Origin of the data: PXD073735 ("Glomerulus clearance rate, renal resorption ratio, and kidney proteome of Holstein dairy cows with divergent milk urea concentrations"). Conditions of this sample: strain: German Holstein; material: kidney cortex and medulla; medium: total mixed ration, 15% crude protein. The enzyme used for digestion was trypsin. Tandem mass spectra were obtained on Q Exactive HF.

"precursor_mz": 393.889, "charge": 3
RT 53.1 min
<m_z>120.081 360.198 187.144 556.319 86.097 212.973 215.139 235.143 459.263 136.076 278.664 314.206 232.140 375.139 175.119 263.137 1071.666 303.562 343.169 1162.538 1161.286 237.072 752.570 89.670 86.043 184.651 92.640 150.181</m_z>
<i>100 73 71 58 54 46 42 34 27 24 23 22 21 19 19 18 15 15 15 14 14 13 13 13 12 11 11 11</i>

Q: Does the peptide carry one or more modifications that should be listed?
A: No, there is none to report.

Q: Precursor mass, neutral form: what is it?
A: Using (m/z − 1.00728) × 3, the mass is 1178.645 Da.

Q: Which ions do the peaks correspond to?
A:
  175.119 y1 +R
  232.140 y2 +G
  360.198 y3 +Q
  459.263 y4 +V
  556.319 y5 +P
  278.664 y5++
  215.139 b2 +TI
  314.206 b3 +V
  343.169 y3-NH3
  187.144 a2
  235.143 internal VY-CO
  263.137 internal VY
  86.097 imm. L/I
  120.081 imm. F
  136.076 imm. Y

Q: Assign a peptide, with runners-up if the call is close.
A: TIVYFPVQGR
Conf.: 0.99

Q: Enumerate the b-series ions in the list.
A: b2 and b3.

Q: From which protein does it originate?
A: Glutathione S-transferase P (GSTP1, P28801), residues 5 to 14; number of other genes with the same peptide: 2.

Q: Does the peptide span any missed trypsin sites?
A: Count: 0.